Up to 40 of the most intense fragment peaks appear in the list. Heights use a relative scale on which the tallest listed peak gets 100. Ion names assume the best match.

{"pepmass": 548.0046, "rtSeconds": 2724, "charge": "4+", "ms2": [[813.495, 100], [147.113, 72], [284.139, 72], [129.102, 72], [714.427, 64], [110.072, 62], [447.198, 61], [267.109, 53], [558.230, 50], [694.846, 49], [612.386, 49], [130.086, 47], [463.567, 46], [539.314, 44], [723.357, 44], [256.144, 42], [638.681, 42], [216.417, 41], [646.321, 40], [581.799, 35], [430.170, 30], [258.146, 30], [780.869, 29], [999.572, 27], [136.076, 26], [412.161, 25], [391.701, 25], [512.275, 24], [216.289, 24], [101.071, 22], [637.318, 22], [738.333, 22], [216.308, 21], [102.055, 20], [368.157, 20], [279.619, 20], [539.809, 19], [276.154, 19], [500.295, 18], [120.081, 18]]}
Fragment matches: y1+ (147.113), y1-H2O+ (129.102), immonium H (110.072), b2+ (267.109), b4+ (558.230), y12++ (694.846), y1-NH3+ (130.086), y12+++ (463.567), y13++ (723.357), y11++ (646.321), y10++ (581.799), b3+ (430.170), y2-H2O+ (258.146), y14++ (780.869), immonium Y (136.076), b3-H2O+ (412.161), immonium Q (101.071), y11-H2O++ (637.318), immonium E (102.055), b4++ (279.619), y2+ (276.154)
Interpretation: HEYQAN[+0.9840]GPEDLNRTCIAEK (prob. 0.98)
Mods: deamidation on N6; Molecular formula: C91H141N27O34S; Species: Mus musculus; Observed mass: 2187.989 Da

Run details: Species of origin: Mus musculus. Conditions of this sample: strain: C57BL/10J; extract: SDS lysate, MED FASP LysC and trypsin digest. Cleaved with trypsin. Instrument: Q Exactive HF; fragmentation: HCD.